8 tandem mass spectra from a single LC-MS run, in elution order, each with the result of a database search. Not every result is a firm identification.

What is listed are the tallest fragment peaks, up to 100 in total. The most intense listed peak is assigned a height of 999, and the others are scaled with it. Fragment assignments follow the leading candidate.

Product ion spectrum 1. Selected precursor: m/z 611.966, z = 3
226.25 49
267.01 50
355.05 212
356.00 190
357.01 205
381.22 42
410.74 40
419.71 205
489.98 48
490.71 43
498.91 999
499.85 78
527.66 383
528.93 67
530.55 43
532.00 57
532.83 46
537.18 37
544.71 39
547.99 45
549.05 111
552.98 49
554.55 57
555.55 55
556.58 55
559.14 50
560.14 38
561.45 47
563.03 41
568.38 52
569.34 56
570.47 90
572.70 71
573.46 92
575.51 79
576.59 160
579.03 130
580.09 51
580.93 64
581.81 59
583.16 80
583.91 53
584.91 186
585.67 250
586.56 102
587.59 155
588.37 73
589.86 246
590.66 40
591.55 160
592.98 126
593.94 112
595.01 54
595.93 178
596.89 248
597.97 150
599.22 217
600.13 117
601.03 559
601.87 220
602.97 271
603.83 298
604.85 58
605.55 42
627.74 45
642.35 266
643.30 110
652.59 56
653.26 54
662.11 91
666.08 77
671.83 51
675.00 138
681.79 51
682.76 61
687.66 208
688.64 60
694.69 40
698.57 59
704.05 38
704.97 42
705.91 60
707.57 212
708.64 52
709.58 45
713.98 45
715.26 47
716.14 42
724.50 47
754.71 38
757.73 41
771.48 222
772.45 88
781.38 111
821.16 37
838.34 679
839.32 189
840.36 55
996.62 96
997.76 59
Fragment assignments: y5 (642.35), y6 +E (771.48), y8 +PK (996.62), y8++ (498.91), y9++ +D[Carbamidomethyl] (584.91), b7 (838.34), b7++ (419.71), b10++ +PKE (596.89), y5 M+1 (643.30), y6 M+1 (772.45), y8 M+1 (997.76)
Possible sequences:
* RGEEGHD[Carbamidomethyl]PKEPEQLR	less likely
* RGEEGH[Carbamidomethyl]DPKEPEQLR	less likely
* [Carbamidomethyl]-RGEEGHDPKEPEQLR	less likely
Same sequence; the site is what is uncertain.
Neutral mass: 1832.876 Da

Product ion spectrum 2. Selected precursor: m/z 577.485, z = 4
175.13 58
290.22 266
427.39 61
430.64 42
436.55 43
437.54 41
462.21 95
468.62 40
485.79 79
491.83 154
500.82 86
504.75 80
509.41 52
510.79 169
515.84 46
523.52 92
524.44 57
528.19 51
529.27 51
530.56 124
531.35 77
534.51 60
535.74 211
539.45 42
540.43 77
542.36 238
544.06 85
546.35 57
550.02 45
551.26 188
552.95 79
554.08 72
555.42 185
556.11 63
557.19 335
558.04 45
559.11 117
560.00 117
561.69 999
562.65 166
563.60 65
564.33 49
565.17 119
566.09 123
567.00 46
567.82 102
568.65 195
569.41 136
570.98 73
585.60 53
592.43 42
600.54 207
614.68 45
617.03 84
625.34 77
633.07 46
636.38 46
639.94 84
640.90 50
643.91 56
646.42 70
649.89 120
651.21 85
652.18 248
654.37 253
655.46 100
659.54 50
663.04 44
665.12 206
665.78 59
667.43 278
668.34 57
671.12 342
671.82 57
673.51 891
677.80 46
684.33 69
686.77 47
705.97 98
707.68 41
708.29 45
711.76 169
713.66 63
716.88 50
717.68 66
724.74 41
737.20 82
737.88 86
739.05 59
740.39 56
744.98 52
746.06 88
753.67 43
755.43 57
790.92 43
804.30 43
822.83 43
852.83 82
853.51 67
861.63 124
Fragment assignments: no ion series assigned
Possible sequences: none found
Neutral mass: 2305.911 Da

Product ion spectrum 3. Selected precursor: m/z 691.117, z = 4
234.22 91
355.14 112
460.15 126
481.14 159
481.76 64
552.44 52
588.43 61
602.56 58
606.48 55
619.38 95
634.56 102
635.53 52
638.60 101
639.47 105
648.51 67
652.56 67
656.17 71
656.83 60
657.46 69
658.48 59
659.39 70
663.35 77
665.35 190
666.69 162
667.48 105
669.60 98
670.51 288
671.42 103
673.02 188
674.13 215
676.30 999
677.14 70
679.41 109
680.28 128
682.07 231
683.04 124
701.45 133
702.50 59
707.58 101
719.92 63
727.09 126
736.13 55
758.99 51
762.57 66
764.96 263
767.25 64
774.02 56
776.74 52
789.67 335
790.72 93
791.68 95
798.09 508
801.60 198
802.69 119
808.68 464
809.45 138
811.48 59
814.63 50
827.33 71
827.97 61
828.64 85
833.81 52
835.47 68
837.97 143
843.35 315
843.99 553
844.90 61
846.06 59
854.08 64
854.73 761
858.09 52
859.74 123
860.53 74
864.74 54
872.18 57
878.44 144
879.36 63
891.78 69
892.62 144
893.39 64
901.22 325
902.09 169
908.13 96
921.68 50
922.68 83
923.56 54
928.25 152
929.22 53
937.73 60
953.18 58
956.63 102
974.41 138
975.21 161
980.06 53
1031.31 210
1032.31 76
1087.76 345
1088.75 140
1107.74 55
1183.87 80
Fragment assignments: no ion series assigned
Possible sequences: no confident match
Neutral mass: 2760.439 Da

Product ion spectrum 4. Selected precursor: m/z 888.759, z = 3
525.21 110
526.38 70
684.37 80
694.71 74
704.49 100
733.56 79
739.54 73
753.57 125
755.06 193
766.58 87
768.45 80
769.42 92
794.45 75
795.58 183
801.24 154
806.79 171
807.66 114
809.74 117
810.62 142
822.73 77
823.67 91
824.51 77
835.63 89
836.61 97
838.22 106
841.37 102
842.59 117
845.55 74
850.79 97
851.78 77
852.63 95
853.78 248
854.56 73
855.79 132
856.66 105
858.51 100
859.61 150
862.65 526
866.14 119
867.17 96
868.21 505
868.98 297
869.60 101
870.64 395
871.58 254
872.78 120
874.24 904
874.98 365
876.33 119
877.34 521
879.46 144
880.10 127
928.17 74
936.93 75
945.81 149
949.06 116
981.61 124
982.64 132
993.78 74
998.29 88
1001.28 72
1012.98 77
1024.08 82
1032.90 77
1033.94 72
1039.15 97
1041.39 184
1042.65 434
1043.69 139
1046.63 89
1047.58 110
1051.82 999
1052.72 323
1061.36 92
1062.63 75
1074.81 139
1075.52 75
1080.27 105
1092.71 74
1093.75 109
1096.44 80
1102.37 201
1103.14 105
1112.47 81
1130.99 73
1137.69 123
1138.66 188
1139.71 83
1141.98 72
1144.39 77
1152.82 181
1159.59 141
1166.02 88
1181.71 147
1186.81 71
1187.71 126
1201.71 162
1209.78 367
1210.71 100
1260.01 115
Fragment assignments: y7 (768.45), y9 +YD (1046.63), y10 +I (1159.59), y13++ +LHV (755.06), y18++ (1051.82), y20++ +TT (1152.82), y21++ +N (1209.78), b8 (928.17), b9 +L (1041.39), b13++ (753.57), b16++ +IYD (949.06)
Possible sequences:
* VFNTTPDDLDLHVIYDVSHNIAK plus a calcium ion in place of two protons (+37.947 Da), site not determined	highly likely
Neutral mass: 2663.255 Da

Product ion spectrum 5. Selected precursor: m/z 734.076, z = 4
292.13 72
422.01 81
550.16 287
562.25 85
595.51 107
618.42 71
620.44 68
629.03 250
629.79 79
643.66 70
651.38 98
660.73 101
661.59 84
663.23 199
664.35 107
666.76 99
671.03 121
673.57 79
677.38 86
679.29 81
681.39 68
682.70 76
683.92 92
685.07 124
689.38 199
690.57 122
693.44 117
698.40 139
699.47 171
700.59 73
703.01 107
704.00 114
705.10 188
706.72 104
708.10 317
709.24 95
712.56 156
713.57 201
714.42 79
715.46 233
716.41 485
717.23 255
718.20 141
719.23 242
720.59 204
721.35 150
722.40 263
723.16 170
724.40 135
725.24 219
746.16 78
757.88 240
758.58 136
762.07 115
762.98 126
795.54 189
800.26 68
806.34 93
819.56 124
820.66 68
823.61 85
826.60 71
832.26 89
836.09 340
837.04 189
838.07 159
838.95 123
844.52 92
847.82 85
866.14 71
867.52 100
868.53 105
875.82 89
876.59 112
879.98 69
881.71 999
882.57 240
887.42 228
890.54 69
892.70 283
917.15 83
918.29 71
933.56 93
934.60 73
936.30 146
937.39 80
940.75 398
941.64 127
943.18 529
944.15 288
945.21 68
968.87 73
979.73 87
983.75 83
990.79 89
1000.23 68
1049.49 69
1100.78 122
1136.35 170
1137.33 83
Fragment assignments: no ion series assigned
Possible sequences: not identified
Neutral mass: 2932.275 Da

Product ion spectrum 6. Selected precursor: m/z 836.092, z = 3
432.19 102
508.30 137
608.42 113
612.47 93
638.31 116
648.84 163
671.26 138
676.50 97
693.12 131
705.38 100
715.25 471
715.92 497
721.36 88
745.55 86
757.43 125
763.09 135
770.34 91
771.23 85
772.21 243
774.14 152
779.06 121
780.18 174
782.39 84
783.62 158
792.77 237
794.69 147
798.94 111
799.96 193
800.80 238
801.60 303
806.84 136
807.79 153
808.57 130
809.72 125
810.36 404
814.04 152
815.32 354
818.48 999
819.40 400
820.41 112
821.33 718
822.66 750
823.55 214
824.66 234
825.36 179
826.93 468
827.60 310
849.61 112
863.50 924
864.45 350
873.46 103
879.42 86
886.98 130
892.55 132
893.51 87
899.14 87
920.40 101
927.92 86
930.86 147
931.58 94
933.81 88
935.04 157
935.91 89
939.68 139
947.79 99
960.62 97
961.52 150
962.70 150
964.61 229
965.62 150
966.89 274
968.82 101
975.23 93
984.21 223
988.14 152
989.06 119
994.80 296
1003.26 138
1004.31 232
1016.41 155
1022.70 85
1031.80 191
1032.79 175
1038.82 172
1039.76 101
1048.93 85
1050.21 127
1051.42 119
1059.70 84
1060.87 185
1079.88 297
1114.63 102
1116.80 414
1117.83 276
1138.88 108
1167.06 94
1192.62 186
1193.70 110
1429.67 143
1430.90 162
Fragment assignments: y5 (638.31), y7 +PQ (863.50), y8 +T (964.61), y10 +DL (1192.62), y17++ (975.23), b6 (705.38), b7 +L (818.48), b10 +PQA (1114.63), b13 +SID (1429.67), b13++ (715.25), b14++ +L (772.21), b15++ +T (822.66), b17++ +PQ (935.04), b7 M+1 (819.40), y7 M+1 (864.45), y8 M+1 (965.62), y10 M+1 (1193.70)
Possible sequences:
* [Carbamidomethyl]-SWGLGFLPQASIDLTPQTFNEK	about even
Neutral mass: 2505.254 Da

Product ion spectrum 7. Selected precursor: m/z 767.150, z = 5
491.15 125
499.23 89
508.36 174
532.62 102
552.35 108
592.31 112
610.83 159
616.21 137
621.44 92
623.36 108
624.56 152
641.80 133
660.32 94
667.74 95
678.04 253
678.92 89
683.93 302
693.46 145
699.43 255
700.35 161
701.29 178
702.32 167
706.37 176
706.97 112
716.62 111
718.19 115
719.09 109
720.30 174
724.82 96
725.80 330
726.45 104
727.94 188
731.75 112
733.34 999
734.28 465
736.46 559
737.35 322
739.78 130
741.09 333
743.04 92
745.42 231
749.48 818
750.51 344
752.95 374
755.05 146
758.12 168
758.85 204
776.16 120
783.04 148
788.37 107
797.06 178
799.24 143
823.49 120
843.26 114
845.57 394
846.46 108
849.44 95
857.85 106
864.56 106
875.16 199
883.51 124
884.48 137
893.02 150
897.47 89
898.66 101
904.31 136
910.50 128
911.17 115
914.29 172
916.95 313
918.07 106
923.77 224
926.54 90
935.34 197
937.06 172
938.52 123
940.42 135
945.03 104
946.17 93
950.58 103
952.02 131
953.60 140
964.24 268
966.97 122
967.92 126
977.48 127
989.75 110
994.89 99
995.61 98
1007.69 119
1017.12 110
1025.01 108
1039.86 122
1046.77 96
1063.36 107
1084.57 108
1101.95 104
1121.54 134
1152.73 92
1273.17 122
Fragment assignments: y4 (552.35), y5 +F (699.43), y13++ (736.46), b6 (701.29), b7 +S (788.37)
Possible sequences:
* GLPWSC[Carbamidomethyl]SIEDVQNFLSDC[Carbamidomethyl]TIHDGVAGVHFIYTR, carrying a calcium ion in place of two protons (+37.947 Da) at an undetermined site	about even
Neutral mass: 3830.714 Da

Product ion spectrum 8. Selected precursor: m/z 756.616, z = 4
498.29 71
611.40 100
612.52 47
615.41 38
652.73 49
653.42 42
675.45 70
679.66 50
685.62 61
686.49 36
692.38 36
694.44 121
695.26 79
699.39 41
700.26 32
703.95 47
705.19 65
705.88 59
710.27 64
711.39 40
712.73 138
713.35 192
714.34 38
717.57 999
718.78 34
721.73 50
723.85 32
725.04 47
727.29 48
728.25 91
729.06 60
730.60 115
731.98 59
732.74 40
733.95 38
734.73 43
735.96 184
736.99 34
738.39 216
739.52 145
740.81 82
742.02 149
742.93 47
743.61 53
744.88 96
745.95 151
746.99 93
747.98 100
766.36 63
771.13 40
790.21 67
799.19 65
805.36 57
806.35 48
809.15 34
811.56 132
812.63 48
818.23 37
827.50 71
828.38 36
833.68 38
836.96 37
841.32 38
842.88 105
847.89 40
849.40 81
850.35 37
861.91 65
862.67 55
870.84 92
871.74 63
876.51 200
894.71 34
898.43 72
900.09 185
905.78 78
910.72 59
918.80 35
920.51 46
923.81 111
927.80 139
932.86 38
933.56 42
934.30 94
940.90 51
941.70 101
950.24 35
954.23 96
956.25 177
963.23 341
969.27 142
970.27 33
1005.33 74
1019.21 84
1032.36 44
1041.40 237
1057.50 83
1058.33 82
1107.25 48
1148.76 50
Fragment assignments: y4 (498.29), y5 +I (611.40), y7 +TV (811.56), y18++ (969.27), b8 (713.35), b22++ (1057.50), y5 M+1 (612.52), b8 M+1 (714.34), y7 M+1 (812.63)
Possible sequences:
* TGPAATTLSDTAAAESLVDSSEVTVIGFFK and a potassium ion in place of a proton (+37.956 Da), position not fixed by the fragments	about even
Neutral mass: 3022.435 Da

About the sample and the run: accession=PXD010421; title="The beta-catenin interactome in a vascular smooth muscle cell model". Species: Rattus norvegicus. Conditions of this sample: strain: A10 (ATCC CRL-1476); material: aortic vascular smooth muscle cells; medium: high glucose DMEM with 10% fetal bovine serum; treatment: anti-beta-catenin antibody pull-down; extract: immunoprecipitate eluate. Cleaved with trypsin. The instrument in this experiment was LTQ Orbitrap Elite; ions were fragmented by CID. Fragment tolerance: 0.5 m/z.